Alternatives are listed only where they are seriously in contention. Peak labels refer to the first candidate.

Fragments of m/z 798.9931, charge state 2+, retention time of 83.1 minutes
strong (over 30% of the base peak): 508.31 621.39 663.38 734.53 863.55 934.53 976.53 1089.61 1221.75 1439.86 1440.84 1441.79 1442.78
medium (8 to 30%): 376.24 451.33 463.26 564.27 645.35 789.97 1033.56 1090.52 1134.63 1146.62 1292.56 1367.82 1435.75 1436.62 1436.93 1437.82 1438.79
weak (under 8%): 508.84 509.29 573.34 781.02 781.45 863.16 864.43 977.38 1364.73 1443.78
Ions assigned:
- y1, 451.33
- y2, 508.31
- y3, 621.39
- y4, 734.53
- y5, 863.55
- y6, 934.53
- y7, 1033.56
- y8, 1134.63
- y9, 1221.75
- b1, 376.24
- b2, 463.26
- b3, 564.27
- b4, 663.38
- b7, 976.53
- b8, 1089.61
- b9, 1146.62
- b4-H2O, 645.35
- precursor-H2O++, 789.97
- y5 13C, 864.43
- b7 13C, 977.38
- b8 13C, 1090.52
Candidate: [TMTpro]-ASTVAELIGK[TMTpro]
Confidence in the match: very high
Modified residues: a TMTpro tag on the N-terminus and a TMTpro tag on K10 | Formula: C59[13C]14H127N13[15N]4O21 | Theoretical neutral mass: 1595.9744 Da | Protein: Transcriptional regulator, AsnC family (KY5_5740c, A0A291QGR5) | Taxon: Streptomyces formicae | Precursor neutral mass: 1595.972 Da | Stretches of unproven order: none

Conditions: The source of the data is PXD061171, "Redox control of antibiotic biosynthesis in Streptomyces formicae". Organism: Streptomyces formicae. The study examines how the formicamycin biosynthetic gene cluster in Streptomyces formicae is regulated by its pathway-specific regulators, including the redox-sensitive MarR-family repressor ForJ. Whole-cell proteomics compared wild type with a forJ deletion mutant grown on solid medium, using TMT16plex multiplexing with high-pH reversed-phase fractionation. Sample conditions: material: whole-cell biomass; medium: SFM agar; time: 5 days growth. Digestion of the proteins employed trypsin. These are CID spectra acquired on Orbitrap Eclipse. Expect fragment mass errors of up to 0.5 m/z.